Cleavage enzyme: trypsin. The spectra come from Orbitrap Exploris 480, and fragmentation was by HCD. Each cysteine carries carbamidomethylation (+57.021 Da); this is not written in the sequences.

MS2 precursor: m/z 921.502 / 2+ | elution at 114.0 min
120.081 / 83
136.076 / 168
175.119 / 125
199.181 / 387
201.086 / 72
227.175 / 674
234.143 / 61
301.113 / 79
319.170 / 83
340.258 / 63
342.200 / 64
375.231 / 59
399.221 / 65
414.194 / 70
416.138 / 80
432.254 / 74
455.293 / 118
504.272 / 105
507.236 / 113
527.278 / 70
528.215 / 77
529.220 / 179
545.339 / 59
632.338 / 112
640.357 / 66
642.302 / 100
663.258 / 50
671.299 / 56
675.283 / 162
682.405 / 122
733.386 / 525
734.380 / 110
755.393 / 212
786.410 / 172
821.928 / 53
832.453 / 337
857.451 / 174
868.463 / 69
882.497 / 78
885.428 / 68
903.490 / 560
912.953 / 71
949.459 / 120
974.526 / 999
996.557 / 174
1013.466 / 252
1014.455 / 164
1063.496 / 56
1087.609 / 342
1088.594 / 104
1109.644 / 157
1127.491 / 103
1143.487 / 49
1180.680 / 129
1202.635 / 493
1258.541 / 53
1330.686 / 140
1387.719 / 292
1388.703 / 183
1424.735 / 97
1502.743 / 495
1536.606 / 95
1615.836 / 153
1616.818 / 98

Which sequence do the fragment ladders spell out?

Precursor record: m/z 921.502 | charge 2+ | neutral mass 1840.989 Da.

The y ions, taken from the C-terminus, build up from water plus a proton (19.018):
y1 175.119: +156.101 = R
y3 375.231: +200.112 = a gap, perhaps L/I + S, or T + V
y4 504.272: +129.041 = E
y5 632.338: +128.066 = Q
y6 733.386: +101.048 = T
y7 832.453: +99.067 = V
y8 903.490: +71.037 = A
y9 974.526: +71.036 = A
y10 1087.609: +113.083 = L/I
y11 1202.635: +115.026 = D
y12 1330.686: +128.051 = Q
y13 1387.719: +57.033 = G
y14 1502.743: +115.024 = D
y15 1615.836: +113.093 = L/I
Last y ion to whole peptide (MH+): 226.16 = a gap consistent with L/I + L/I

Stepping through the b ions from the N-terminus, beginning from a proton (1.007):
b2 227.175: +226.168 = a gap consistent with L/I + L/I
b3 340.258: +113.083 = L/I
b4 455.293: +115.035 = D
b6 640.357: +185.064 = a gap, perhaps A + N, or G + Q
b7 755.393: +115.036 = D

Putting the steps together: <gap 226.168>LDGQDLAAVTQE<gap 200.112>R. This is not a full sequence. L is written for L/I.

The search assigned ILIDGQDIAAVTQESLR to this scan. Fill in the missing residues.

IL weighs 226.168, for the gap of 226.168.
SL weighs 200.116, for the gap of 200.112.
Total: 1840.989 Da calculated, 1840.989 Da from the precursor.

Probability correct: 0.99
Peak labels: y1 = 175.119, a2 = 199.181, b2 = 227.175, internal DGQ = 301.113, b3 = 340.258, internal LID = 342.200, y3 = 375.231, internal LIDG = 399.221, internal DGQD = 416.138, b4 = 455.293, y4 = 504.272, y5 = 632.338, b6 = 640.357, y6 = 733.386, b7 = 755.393, y7 = 832.453, y8 = 903.490, y9 = 974.526, y10 = 1087.609, y11 = 1202.635, y12 = 1330.686, y13 = 1387.719, y14 = 1502.743, y15 = 1615.836
Another precursor seems to contribute: DFHQFPLEEDYDVNPM(+15.99)DSYGLSK (3+, m/z 921.41): y2 = 234.143, b5 = 675.283, b7 = 885.428, y9 = 1013.466, b10 = 1258.541